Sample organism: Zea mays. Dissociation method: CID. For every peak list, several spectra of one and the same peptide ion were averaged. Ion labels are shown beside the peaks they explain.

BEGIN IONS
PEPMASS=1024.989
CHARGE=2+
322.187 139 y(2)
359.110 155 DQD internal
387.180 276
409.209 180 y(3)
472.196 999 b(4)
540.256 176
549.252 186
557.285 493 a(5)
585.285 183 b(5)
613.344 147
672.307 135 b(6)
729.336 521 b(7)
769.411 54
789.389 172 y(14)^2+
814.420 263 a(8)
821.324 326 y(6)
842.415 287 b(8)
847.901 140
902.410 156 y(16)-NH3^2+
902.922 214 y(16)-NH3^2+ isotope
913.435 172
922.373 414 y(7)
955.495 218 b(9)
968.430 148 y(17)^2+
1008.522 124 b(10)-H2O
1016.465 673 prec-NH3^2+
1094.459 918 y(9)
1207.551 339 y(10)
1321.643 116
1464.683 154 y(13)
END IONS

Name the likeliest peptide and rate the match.
LDQDISGILATTC[+57.0215]DHSFR
ID confidence: 0.99

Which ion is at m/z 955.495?
m/z 955.495 corresponds to b(9), i.e. the first 9 residues (LDQDISGIL), charge 1+.

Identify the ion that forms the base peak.
m/z 472.196, ion b(4), the first 4 residues (LDQD), charge 1+.